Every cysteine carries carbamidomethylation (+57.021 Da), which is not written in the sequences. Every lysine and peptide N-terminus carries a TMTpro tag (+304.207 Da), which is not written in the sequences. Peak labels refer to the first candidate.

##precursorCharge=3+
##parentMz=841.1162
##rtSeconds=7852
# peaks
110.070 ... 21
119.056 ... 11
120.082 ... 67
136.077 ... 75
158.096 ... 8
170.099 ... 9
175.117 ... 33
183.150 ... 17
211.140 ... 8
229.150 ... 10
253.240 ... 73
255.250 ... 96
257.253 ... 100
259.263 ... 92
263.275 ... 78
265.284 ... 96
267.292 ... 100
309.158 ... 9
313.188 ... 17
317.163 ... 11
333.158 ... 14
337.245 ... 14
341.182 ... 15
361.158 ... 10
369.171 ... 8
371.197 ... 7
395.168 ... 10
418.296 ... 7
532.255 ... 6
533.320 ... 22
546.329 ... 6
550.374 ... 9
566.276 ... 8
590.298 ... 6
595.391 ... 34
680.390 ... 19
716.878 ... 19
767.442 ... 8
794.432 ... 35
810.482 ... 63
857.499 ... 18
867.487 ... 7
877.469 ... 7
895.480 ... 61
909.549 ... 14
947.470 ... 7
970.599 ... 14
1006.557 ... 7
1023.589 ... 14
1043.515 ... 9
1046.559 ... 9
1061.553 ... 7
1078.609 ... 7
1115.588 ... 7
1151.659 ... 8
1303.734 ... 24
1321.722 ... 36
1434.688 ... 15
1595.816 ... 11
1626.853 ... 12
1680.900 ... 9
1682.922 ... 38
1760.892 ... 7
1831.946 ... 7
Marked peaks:
175.117	y1 +R
595.391	y5
810.482	y7 +NT
909.549	y8 +V
1023.589	y9 +N
1151.659	y10 +Q
1626.853	y14
418.296	b1 +L
533.320	b2 +D
680.390	b3 +F
794.432	b4 +N
895.480	b5 +T
1006.557	y9-17
1043.515	y18-18^2
877.469	b5-18
1061.553	b7-18
867.487	a5
120.082	F immonium
136.077	Y immonium
Leading candidate: LDFNTPSYQQNVNTPILPR
ID confidence: near certain
Formula: C107[13C]7H178N28[15N]2O34; Protein match: Neutral cholesterol ester hydrolase 1 (Nceh1, G3H6H1); Residues: 227-245; Protein's organism: Cricetulus griseus; Termini: one end was not made by the enzyme

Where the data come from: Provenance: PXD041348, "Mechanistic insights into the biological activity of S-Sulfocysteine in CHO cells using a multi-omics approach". The sample analysed here came from Cricetulus griseus. The peptides come from proteins digested with trypsin. Data acquired on timsTOF Pro.